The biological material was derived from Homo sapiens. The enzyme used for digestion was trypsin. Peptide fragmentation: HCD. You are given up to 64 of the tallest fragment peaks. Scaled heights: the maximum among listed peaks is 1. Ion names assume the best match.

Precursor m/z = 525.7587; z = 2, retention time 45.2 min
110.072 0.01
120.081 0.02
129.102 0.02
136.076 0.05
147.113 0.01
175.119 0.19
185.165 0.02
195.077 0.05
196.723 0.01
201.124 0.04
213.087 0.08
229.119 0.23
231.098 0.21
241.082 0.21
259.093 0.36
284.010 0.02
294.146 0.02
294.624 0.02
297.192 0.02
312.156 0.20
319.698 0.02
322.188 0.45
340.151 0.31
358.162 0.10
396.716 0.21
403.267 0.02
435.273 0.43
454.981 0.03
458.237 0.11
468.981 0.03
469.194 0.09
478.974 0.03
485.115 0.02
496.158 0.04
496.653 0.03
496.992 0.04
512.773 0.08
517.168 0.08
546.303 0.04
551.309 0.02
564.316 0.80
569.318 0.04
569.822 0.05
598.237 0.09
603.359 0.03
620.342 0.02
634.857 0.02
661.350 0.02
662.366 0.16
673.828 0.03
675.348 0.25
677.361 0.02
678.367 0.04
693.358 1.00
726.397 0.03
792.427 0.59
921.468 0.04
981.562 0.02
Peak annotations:
y1 175.119
y2 322.188
y3 435.273
y4 564.316
y5 693.358
y6 792.427
y6(2+) 396.716
y7 921.468
b2 259.093
b3 358.162
y4-H2O 546.303
y5-H2O 675.348
b2-H2O 241.082
b3-H2O 340.151
b4-H2O 469.194
b5-H2O 598.237
a2 231.098
EV-CO internal 201.124
EV internal 229.119
imm(F) 120.081
Interpretation: EEVEELFR
Confidence: firm, 99%
Modifications: none | Theoretical neutral mass: 1049.5029 Da | Mass error: -0.1 ppm | Bond coverage: 7 of 7 | Organism: Homo sapiens | Observed mass: 1049.503 Da | Order taken from the database: none